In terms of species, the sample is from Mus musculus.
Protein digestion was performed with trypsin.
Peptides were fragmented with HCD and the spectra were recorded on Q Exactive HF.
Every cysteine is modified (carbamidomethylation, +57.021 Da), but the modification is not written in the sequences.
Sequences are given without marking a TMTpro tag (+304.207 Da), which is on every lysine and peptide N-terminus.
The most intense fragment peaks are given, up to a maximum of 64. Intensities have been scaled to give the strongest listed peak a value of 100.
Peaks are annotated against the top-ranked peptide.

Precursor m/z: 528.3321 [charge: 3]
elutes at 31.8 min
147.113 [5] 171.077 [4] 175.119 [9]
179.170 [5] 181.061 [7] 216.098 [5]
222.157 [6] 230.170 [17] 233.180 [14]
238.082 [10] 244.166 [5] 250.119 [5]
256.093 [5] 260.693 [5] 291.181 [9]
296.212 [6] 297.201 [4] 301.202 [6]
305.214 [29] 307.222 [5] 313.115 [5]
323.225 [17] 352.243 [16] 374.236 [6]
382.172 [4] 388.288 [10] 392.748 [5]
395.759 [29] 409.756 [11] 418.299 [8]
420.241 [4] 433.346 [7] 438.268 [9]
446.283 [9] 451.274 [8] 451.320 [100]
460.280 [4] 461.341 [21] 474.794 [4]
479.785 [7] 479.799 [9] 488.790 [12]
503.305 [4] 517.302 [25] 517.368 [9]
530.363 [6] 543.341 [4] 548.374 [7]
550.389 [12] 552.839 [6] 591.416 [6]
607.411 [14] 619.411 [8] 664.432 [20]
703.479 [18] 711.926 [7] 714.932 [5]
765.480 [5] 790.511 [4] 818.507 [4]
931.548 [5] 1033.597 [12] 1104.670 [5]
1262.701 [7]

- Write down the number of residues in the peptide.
  Number of residues: 9.

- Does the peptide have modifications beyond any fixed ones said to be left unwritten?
  No, none.

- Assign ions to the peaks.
  451.320 y1 +K | 550.389 y2 +V | 607.411 y3 +G | 818.507 y5 +PN | 409.756 y5++ | 765.480 b4 | 1033.597 b7 +PNG | 305.214 tag ion

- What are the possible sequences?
  SILFPNGVK
Confidence in the match: strong

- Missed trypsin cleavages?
  No, none.

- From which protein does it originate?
  Interphotoreceptor matrix proteoglycan 2 (Impg2, Q80XH2), residues 75 to 83.

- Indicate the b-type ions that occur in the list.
  b4 and b7.

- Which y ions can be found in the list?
  y1, y2, y3 and y5.